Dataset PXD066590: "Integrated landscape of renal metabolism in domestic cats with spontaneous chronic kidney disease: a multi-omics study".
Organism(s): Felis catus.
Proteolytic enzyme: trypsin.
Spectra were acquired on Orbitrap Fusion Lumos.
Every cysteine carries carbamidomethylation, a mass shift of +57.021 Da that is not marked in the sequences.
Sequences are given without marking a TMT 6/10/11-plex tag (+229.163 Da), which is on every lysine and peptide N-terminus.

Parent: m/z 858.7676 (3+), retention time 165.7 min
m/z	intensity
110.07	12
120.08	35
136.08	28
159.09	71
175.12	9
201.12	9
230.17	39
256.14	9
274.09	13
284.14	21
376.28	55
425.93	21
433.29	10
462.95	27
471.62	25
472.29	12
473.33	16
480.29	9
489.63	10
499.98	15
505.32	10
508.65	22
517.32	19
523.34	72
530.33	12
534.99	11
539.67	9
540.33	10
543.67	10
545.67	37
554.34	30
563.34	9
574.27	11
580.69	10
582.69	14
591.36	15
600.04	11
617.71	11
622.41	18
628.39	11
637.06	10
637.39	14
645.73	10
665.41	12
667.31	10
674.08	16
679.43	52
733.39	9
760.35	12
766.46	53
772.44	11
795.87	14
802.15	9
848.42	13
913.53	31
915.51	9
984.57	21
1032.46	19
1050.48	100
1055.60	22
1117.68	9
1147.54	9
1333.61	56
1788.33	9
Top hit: VTSTN[Deamidated]DSDPWWAAFSGVFK (98%)
PTMs: deamidation on N5
Molecular formula: C114[13C]8H174N24[15N]2O35
Calculated monoisotopic mass: 2573.2844 Da
Matched intensity: 54%
Backbone bonds with an ion: 13 of 18
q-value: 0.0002
Protein match: N-acyl-aliphatic-L-amino acid amidohydrolase (GFUS, A0ABI8A0W7)
Protein positions: 364-382
Precursor neutral mass: 2573.281 Da
Marked peaks:
120.08 → F immonium
159.09 → W immonium
230.17 → whole tag
256.14 → int. PW-CO
284.14 → int. PW
376.28 → y1
517.32 → b3
523.34 → y2
622.41 → y3
679.43 → y4
733.39 → b5
766.46 → y5
848.42 → b6
913.53 → y6
984.57 → y7
1032.46 → b8-H2O
1050.48 → b8
1055.60 → y8
1333.61 → b10